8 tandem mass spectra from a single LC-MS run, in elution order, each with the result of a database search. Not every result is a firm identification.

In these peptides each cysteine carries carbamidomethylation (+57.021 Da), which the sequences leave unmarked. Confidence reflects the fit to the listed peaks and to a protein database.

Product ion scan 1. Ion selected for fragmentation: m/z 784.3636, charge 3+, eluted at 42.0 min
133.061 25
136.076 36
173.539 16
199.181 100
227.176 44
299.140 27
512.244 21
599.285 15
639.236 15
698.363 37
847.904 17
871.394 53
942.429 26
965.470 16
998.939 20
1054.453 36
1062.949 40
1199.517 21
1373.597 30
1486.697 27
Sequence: LLEGEDAHLSSQ[Deamidated]QASGQSYSSR
Confidence in the match: 45%
Also possible: LLEGEDAHLSSQQ[Deamidated]ASGQSYSSR (40%)
Protein match: Keratin, type I cytoskeletal 16 (KRT16, P08779); Protein positions: 420-441; Measured neutral mass: 2350.069 Da
Interpreted peaks, taking the likeliest candidate: 136.076 (immonium Y); 199.181 (a2); 227.176 (b2); 512.244 (y4); 599.285 (y5); 847.904 (y16^2); 871.394 (y8); 942.429 (y9); 1054.453 (y20-17^2); 1062.949 (y20^2); 1199.517 (y11); 1373.597 (y13); 1486.697 (y14)

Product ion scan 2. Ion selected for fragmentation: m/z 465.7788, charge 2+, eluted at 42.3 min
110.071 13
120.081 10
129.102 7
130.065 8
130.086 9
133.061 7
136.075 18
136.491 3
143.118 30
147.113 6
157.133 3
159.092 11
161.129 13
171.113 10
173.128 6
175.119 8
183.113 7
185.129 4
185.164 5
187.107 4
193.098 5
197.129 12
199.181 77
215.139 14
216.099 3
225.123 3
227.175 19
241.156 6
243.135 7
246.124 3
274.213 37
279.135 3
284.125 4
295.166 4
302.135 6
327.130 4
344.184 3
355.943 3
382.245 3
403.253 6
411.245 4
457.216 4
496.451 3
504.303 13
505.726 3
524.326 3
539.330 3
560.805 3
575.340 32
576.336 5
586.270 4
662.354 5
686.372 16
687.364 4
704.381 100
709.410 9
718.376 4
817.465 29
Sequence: LLEATELK[Methyl]
Confidence in the match: 30%
Also possible: LLEATE[Methyl]LK (30%); something unlisted (40%)
Measured neutral mass: 929.543 Da
Interpreted peaks, taking the likeliest candidate: 143.118 (y1-18); 161.129 (y1); 199.181 (a2); 215.139 (internal LE-28); 225.123 (internal LE-18); 227.175 (b2); 243.135 (internal LE); 274.213 (y2); 284.125 (internal EAT-18); 302.135 (internal EAT); 344.184 (y6-17^2); 403.253 (y3); 504.303 (y4); 575.340 (y5); 686.372 (y6-18); 704.381 (y6); 817.465 (y7)

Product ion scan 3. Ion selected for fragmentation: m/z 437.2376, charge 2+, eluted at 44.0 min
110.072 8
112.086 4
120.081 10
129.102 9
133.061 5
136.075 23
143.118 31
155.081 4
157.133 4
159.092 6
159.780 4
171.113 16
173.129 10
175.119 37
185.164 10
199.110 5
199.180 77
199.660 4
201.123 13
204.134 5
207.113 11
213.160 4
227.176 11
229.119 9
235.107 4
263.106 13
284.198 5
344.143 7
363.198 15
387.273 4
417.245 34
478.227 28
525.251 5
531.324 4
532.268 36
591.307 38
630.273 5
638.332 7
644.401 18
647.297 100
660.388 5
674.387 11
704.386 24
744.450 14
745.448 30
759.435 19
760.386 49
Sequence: LIDDE[Methyl]VR
Confidence in the match: 85%
Also possible: something unlisted (15%)
Theoretical neutral mass: 872.4603 Da; Error: +0.3 ppm; Matched intensity: 48%; Protein match: Mitochondrial inner membrane m-AAA protease component AFG3L2 (AFG3L2, Q9Y4W6); Protein positions: 696-702; Measured neutral mass: 872.461 Da
Interpreted peaks: 112.086 (immonium R-17); 175.119 (y1); 199.180 (a2); 201.123 (internal ID-28); 227.176 (b2); 229.119 (internal ID); 344.143 (internal IDD); 417.245 (y3); 532.268 (y4); 630.273 (y5-17); 647.297 (y5); 760.386 (y6)

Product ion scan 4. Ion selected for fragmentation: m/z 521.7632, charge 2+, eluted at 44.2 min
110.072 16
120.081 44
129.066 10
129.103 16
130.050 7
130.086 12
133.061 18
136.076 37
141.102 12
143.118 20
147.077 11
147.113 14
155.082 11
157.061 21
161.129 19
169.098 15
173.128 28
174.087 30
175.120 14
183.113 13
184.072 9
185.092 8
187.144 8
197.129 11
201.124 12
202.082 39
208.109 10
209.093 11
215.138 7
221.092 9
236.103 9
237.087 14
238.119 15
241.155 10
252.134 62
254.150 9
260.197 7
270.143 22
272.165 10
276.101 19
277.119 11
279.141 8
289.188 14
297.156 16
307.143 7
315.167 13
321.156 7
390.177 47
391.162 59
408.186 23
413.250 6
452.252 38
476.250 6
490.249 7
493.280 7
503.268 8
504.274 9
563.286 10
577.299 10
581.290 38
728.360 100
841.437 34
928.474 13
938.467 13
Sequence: unassigned
Measured neutral mass: 1041.512 Da

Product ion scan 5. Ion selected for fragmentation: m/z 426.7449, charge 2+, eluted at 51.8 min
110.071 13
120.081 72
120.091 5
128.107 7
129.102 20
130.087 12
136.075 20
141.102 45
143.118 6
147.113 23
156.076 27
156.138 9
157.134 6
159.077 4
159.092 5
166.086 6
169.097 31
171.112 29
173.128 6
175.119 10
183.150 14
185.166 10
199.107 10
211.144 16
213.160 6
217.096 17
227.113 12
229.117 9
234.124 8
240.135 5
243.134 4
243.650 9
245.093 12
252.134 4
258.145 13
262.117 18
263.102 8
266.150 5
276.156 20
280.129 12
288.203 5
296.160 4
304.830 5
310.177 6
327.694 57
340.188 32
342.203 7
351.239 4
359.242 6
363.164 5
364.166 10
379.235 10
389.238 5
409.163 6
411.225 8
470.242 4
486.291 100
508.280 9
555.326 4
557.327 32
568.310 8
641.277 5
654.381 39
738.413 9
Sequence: PTPALPEK
Confidence in the match: 75%
Also possible: PTPAPLEK (20%)
Measured neutral mass: 851.475 Da
Interpreted peaks, taking the likeliest candidate: 129.102 (y1-18); 130.087 (y1-17); 147.113 (y1); 171.112 (a2); 199.107 (b2); 243.650 (y4^2); 258.145 (y2-18); 276.156 (y2); 296.160 (b3); 327.694 (y6^2); 340.188 (internal LPE); 379.235 (internal PALP); 411.225 (internal ALPE); 486.291 (y4); 557.327 (y5); 654.381 (y6)

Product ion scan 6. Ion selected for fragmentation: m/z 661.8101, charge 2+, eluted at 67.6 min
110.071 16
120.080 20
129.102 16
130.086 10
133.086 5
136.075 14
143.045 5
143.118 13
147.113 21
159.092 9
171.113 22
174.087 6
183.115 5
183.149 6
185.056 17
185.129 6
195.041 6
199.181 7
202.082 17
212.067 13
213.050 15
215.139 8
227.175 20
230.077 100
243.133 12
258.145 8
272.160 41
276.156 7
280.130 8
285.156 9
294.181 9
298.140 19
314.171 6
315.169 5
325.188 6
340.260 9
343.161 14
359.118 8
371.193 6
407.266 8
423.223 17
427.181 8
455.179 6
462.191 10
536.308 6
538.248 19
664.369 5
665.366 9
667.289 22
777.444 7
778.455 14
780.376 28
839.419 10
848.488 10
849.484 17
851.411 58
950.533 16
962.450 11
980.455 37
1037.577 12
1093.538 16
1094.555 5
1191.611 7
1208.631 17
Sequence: N[Deamidated]NLEALEDFEK
Confidence in the match: 50%
Also possible: NN[Deamidated]LEALEDFEK (50%)
Measured neutral mass: 1321.606 Da
Interpreted peaks, taking the likeliest candidate: 120.080 (immonium F); 129.102 (y1-18); 130.086 (y1-17); 147.113 (y1); 185.129 (internal AL); 202.082 (a2); 212.067 (b2-18); 213.050 (b2-17); 215.139 (internal LE-28); 230.077 (b2); 243.133 (internal LE); 258.145 (y2-18); 276.156 (y2); 314.171 (internal LEA); 315.169 (a3); 343.161 (b3); 423.223 (y3); 455.179 (b4-17); 538.248 (y4); 667.289 (y5); 780.376 (y6); 851.411 (y7); 962.450 (y8-18); 980.455 (y8); 1093.538 (y9)

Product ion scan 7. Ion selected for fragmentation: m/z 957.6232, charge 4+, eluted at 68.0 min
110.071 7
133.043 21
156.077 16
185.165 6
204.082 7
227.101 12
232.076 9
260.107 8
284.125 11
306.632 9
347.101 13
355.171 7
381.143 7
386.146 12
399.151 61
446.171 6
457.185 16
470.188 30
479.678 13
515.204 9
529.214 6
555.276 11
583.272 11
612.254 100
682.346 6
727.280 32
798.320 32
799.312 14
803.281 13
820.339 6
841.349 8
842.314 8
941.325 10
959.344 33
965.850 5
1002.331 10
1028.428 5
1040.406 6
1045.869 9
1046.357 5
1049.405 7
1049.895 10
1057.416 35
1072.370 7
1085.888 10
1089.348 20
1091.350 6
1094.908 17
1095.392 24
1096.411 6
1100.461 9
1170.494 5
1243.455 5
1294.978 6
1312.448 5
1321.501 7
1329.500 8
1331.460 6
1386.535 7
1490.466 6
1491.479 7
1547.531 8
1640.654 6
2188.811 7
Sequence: GDGWHCECSPGSCGPGLDCVPEGDALVCADPCQAH
Confidence in the match: 90%
Theoretical neutral mass: 3826.4633 Da; Error: +0.1 ppm; Matched intensity: 72%; Protein match: Uromodulin (UMOD, P07911); Protein positions: 143-177; Measured neutral mass: 3826.464 Da
Interpreted peaks: 110.071 (immonium H); 133.043 (immonium C(cam)); 156.077 (y1); 204.082 (internal CA-28); 227.101 (internal PE); 232.076 (internal CA); 260.107 (internal CV); 284.125 (internal PEG); 306.632 (y5^2); 347.101 (internal CAD); 355.171 (y3); 386.146 (internal PCQ); 399.151 (internal PEGD); 446.171 (internal GLDC); 457.185 (internal PCQA); 470.188 (internal PEGDA); 479.678 (y8^2); 515.204 (y4); 529.214 (y9^2); 583.272 (internal PEGDAL); 612.254 (y5); 727.280 (y6); 798.320 (y7); 820.339 (y15^2); 941.325 (y8-17); 1002.331 (b8); 1040.406 (y9-17); 1057.416 (y9); 1085.888 (b20-18^2); 1089.348 (b9); 1094.908 (b20^2); 1170.494 (y10); 1312.448 (b12-18); 1329.500 (b25^2); 1490.466 (b13); 1491.479 (b13+i); 1547.531 (b14); 2188.811 (b20)

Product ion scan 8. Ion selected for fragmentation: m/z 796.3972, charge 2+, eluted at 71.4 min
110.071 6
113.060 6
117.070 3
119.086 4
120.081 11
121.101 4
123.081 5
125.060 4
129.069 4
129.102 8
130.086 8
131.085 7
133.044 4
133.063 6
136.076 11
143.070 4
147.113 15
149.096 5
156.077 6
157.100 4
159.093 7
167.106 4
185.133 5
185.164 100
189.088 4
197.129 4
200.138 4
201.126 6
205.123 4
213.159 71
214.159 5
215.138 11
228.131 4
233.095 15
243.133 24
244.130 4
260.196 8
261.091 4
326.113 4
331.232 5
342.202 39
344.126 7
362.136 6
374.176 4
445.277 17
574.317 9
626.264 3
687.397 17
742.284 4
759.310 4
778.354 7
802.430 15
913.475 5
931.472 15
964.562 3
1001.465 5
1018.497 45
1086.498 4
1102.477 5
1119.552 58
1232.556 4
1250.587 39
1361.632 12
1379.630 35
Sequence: VLEMTSEDLENALK
Confidence in the match: 99%
Theoretical neutral mass: 1590.7811 Da; Error: -0.8 ppm; Matched intensity: 76%; Measured neutral mass: 1590.780 Da
Interpreted peaks: 129.102 (y1-18); 130.086 (y1-17); 147.113 (y1); 185.164 (a2); 189.088 (internal TS); 213.159 (b2); 215.138 (internal LE-28); 233.095 (internal MT); 243.133 (internal LE); 260.196 (y2); 261.091 (internal EM); 331.232 (y3); 342.202 (b3); 344.126 (internal EMT-18); 362.136 (internal EMT); 445.277 (y4); 574.317 (y5); 687.397 (y6); 802.430 (y7); 931.472 (y8); 1001.465 (y9-17); 1018.497 (y9); 1119.552 (y10); 1250.587 (y11); 1361.632 (y12-18); 1379.630 (y12)

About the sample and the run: Taxon: Homo sapiens. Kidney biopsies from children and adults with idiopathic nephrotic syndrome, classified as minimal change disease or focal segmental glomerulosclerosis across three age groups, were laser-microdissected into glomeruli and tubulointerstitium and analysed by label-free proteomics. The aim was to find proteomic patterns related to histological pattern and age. Sample conditions: material: laser-microdissected kidney biopsy tissue (FFPE); clinical group: idiopathic nephrotic syndrome. Protease for the digest: trypsin. MS2 spectra: HCD, acquired on Orbitrap Exploris 480.